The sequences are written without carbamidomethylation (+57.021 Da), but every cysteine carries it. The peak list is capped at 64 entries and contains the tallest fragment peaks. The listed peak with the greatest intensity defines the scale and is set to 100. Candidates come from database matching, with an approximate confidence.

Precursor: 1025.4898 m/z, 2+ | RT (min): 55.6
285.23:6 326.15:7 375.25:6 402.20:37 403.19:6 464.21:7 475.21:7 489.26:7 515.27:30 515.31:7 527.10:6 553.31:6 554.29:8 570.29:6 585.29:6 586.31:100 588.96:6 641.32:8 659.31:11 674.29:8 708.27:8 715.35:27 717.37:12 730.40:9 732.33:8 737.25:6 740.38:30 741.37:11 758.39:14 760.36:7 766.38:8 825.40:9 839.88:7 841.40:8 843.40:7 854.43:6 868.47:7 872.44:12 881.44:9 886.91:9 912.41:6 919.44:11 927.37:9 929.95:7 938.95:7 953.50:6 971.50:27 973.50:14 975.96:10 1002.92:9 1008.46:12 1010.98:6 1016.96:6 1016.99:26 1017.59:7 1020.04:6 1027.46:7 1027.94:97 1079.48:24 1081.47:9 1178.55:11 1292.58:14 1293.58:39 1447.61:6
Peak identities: {"y4": 489.26, "y5": 586.31, "y6": 715.35, "y8": 919.44, "y9": 1079.48, "y10": 1178.55, "y11": 1292.58, "y16^2": 881.44, "b4": 402.20, "b5": 515.27, "b8": 758.39, "b9": 872.44, "b10": 971.50, "y17-NH3^2": 929.95, "b6-H2O": 554.29, "b7-H2O": 641.32, "b8-H2O": 740.38, "b8-NH3": 741.37, "b9-H2O": 854.43, "b10-H2O": 953.50, "b14-NH3": 1447.61, "a8": 730.40, "precursor-NH3^2": 1016.99}
Possible identities:
1) SSNILGSVNVCGFEPDQVK	0.99
Chemical formula: C87H140N24O31S
Mass error: -9.1 ppm
Explained intensity: 50%
Bonds covered: 10 of 18
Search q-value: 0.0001
Peptide ends: one end was not made by the enzyme
Residues whose order the peaks leave open: S1-N3, G6-V8, G12-F13, D16-K19

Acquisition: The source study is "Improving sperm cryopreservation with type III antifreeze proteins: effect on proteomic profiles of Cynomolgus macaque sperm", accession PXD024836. The study asks how antifreeze protein III (AFP III) protects cynomolgus macaque sperm during cryopreservation. Sperm proteomes of three groups were compared: fresh sperm, sperm frozen-thawed without AFP III, and sperm frozen-thawed with 0.1 µg/ml AFP III. Experimental condition: organism: Macaca fascicularis; material: sperm. Enzymatic digestion was performed using trypsin. Data were collected on timsTOF Pro.